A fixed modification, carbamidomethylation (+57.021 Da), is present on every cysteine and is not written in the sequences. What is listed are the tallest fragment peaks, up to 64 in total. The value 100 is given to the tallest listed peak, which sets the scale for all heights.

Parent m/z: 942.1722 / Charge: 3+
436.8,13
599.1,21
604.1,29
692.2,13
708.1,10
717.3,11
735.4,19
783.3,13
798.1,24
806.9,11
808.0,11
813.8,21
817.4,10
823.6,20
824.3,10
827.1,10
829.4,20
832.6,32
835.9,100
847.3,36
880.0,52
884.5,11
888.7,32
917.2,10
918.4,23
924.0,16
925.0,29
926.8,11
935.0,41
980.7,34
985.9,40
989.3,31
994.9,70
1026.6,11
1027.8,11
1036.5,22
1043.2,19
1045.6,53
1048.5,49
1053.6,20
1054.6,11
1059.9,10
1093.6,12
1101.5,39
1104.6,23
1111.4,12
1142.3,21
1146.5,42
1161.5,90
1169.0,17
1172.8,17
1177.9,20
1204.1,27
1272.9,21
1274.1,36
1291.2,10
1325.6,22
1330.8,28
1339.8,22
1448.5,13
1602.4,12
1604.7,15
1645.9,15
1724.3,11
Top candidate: EKVLFTEPYLNNSQIIVTMADSAIK
Confidence: secure
PTMs: none; Chemical formula: C127H206N30O40S; Calculated mass: 2823.4728 Da; Intensity explained: 63%; Cleavages seen: 14 of 24; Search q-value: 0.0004; Taxon: Trichococcus patagoniensis; Precursor neutral mass: 2823.495 Da; Order taken from the database: E1-L4, T6-E7, P8-L10, S13-Q14, S22-I24
Peak labels:
- y8, 835.9
- y11, 1161.5
- b17^2, 994.9
- b18^2, 1045.6
- b15-H2O^2, 880.0
- y10, 1048.5
- b20^2, 1146.5
- y9, 935.0
- b17-H2O^2, 985.9
- b7, 847.3
- b23-H2O^2, 1274.1
- b15^2, 888.7
- b14^2, 832.6
- y18^2, 989.3
- y6, 604.1
- b21^2, 1204.1
- y20^2, 1104.6
- y9-NH3, 918.4
- b24^2, 1339.8
- b18-H2O^2, 1036.5
- b5-H2O, 599.1
- b7-H2O, 829.4
- y21^2, 1177.9
- y7, 735.4
- y21-H2O^2, 1169.0
- y15, 1604.7
- b12, 1448.5
- b19^2, 1111.4

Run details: The sample analysed here came from Trichococcus patagoniensis. Sample conditions: strain: DSM 18806T; material: cells; treatment: growth at 30 °C; extract: French press lysate, in-gel tryptic digest; fraction: gel slice c. The protein sample was treated with trypsin for digestion. Data were collected with CID fragmentation on LTQ Orbitrap. Fragment tolerance: 0.5 m/z.